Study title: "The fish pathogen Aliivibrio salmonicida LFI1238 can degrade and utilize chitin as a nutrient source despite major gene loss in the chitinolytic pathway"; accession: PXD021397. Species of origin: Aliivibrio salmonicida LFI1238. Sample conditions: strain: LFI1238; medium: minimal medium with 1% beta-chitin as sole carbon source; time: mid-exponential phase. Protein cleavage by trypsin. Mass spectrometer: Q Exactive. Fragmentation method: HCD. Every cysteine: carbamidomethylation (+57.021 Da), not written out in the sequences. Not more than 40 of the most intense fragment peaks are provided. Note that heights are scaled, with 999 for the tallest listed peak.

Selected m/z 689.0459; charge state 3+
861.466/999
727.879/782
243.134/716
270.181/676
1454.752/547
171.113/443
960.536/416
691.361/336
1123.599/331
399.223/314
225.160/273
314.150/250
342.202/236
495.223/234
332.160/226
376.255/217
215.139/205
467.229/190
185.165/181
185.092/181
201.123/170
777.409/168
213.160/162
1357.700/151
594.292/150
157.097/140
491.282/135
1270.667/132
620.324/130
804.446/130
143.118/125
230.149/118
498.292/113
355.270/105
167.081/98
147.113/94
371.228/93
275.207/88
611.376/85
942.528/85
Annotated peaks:
143.118 a2
147.113 y1
157.097 int(GV)
167.081 int(PS-H2O)
171.113 b2
185.092 int(PS)
185.165 int(VL-CO)
213.160 int(VL)
215.139 int(LE-CO)
230.149 int(TK)
243.134 int(LE)
270.181 b3
275.207 y2
314.150 int(PSF-H2O)
332.160 int(PSF)
342.202 int(VLE)
376.255 y3
399.223 int(GVLE)
467.229 int(FYVG)
491.282 y4
495.223 int(PSFY)
594.292 int(PSFYV)
611.376 b6
620.324 y5
691.361 y6
727.879 y13++
777.409 y14++
804.446 y7
861.466 y8
942.528 b9
960.536 y9
1123.599 y10
1270.667 y11
1357.700 y12
1454.752 y13
Top hit: IGVLEVPSFYVGLAEDTKK
Estimated probability: 99%
Competing matches: none
Modifications: none
Formula: C96H153N21O29
Backbone bonds with an ion: 16 of 18
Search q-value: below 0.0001
Protein match: Tail-specific protease (prc, B6ELC6)
Residues: 363-381
Taxon: Aliivibrio salmonicida
Measured neutral mass: 2064.116 Da